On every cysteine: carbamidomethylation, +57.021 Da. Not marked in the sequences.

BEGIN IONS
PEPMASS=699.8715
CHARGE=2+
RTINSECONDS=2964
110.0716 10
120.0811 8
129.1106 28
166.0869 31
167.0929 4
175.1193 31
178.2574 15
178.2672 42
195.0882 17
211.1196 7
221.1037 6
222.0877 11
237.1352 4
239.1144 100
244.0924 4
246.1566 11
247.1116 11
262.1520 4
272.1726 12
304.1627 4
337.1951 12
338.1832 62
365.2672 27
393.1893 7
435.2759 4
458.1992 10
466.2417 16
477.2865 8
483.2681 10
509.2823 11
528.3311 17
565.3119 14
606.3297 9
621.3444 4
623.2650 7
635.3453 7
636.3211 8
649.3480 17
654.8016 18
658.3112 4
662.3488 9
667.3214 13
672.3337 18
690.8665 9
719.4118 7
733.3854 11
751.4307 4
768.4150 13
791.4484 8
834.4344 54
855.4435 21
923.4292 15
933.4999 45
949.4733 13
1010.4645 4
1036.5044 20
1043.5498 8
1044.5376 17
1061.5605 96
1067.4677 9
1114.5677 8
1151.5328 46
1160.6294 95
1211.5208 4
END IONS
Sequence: THVQVTATSGLER
Reliability: near certain, 99%
Modifications: none
Formula: C58H99N19O21
Theoretical neutral mass: 1397.7263 Da
Error: +1.5 ppm
Explained intensity: 52%
Protein: Cold shock protein (cspA3, Q2K913)
Residues: 107-119
Taxon: Rhizobium etli
Observed mass: 1397.728 Da
Matched peaks: [(239.1144, "b2"), (1061.5605, "y10"), (1160.6294, "y11"), (338.1832, "b3"), (834.4344, "y8"), (933.4999, "y9"), (175.1193, "y1"), (649.3480, "y12(2+)"), (1044.5376, "y10-NH3"), (466.2417, "b4"), (565.3119, "b5"), (733.3854, "y7"), (110.0716, "imm. H"), (662.3488, "y6"), (690.8665, "precursor-H2O(2+)"), (1043.5498, "y10-H2O"), (211.1196, "a2"), (221.1037, "b2-H2O"), (304.1627, "y2"), (237.1352, "HV internal")]

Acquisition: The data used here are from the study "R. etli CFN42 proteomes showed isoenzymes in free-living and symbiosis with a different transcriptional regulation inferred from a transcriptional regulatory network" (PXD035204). Source species: Rhizobium etli CFN 42. Conditions of this sample: strain: CFN42; material: free-living cells; setting: free-living culture; time: 6 h growth; medium: minimal medium with ammonium chloride and succinate. The sample was digested using trypsin. How were the spectra acquired? On LTQ, using HCD.